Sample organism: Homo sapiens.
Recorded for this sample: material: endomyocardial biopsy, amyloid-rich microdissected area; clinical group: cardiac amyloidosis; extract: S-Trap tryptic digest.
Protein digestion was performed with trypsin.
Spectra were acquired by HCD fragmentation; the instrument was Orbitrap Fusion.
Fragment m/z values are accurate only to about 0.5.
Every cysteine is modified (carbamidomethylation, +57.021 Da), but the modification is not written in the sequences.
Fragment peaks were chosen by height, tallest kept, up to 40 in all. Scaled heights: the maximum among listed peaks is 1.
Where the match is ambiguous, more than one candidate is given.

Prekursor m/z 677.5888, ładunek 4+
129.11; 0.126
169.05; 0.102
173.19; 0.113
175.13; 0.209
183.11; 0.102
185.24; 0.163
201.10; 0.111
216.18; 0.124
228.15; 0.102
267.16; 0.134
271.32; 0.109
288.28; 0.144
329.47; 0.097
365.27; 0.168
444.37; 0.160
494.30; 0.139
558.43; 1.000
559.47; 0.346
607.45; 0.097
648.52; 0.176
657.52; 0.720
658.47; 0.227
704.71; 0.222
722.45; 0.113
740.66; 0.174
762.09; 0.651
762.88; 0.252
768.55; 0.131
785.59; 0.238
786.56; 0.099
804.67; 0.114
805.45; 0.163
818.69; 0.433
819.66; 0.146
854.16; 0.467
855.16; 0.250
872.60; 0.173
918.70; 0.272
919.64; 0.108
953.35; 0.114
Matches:
  VQHELDEAEERADIAESQVNK(fo)LR | fairly confident, 90%
PTMs: formylation on K21
Error: +1.9 ppm
Backbone bonds with an ion: 16 of 22
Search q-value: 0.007
Order taken from the database: V1-Q2, E7-A12
Peak assignments:
129.11; 0.126 = ?
169.05; 0.102 = ?
173.19; 0.113 = ?
175.13; 0.209 = y1
183.11; 0.102 = b3^2+
185.24; 0.163 = ?
201.10; 0.111 = ?
216.18; 0.124 = ?
228.15; 0.102 = b2
267.16; 0.134 = ?
271.32; 0.109 = ?
288.28; 0.144 = y2
329.47; 0.097 = y5^2+
365.27; 0.168 = b3
444.37; 0.160 = y3
494.30; 0.139 = b4
558.43; 1.000 = y4
559.47; 0.346 = y4 isotope
607.45; 0.097 = b5
648.52; 0.176 = ?
657.52; 0.720 = y5
658.47; 0.227 = y5 isotope
704.71; 0.222 = b12^2+
722.45; 0.113 = b6
740.66; 0.174 = ?
762.09; 0.651 = b13^2+
762.88; 0.252 = ?
768.55; 0.131 = y6-17
785.59; 0.238 = y6
786.56; 0.099 = y6 isotope
804.67; 0.114 = ?
805.45; 0.163 = ?
818.69; 0.433 = b14^2+
819.66; 0.146 = ?
854.16; 0.467 = b15^2+
855.16; 0.250 = ?
872.60; 0.173 = y7
918.70; 0.272 = b16^2+
919.64; 0.108 = ?
953.35; 0.114 = ?